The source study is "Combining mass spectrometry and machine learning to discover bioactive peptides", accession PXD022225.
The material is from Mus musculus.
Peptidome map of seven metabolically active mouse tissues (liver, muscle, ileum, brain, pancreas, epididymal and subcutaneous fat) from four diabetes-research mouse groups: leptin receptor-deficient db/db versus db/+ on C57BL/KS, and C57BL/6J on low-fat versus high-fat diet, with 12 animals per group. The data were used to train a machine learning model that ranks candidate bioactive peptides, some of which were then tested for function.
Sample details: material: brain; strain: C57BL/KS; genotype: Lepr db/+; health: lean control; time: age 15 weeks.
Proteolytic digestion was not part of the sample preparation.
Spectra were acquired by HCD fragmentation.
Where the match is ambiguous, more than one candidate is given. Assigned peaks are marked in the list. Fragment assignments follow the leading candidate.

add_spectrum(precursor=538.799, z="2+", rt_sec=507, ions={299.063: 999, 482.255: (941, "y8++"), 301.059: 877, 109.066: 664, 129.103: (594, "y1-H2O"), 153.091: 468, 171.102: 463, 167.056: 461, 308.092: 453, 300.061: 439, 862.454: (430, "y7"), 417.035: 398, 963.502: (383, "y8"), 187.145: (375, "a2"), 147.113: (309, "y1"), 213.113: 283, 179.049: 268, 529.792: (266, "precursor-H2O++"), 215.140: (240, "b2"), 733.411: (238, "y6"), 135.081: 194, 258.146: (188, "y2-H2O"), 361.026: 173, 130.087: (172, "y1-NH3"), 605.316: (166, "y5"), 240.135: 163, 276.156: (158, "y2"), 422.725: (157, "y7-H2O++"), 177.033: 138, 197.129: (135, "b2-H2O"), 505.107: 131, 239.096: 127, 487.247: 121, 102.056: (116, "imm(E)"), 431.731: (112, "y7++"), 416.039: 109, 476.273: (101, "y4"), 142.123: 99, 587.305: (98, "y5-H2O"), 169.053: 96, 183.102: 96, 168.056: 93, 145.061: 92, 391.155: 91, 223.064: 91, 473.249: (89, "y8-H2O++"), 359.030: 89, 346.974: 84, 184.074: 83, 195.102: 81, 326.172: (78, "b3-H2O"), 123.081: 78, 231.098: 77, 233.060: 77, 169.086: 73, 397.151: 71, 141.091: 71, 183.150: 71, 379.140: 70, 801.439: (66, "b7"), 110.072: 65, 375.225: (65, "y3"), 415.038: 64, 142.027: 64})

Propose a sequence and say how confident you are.
  ITEKETVEK (confident, 99%)

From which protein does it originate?
Secretogranin-3 (Scg3, P47867), residues 84 to 92.

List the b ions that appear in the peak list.
b2 and b7.

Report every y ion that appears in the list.
y1, y2, y3, y4, y5, y6, y7 and y8.

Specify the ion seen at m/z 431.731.
For m/z 431.731, the assignment is y7++: the last 7 residues (EKETVEK), charge 2+.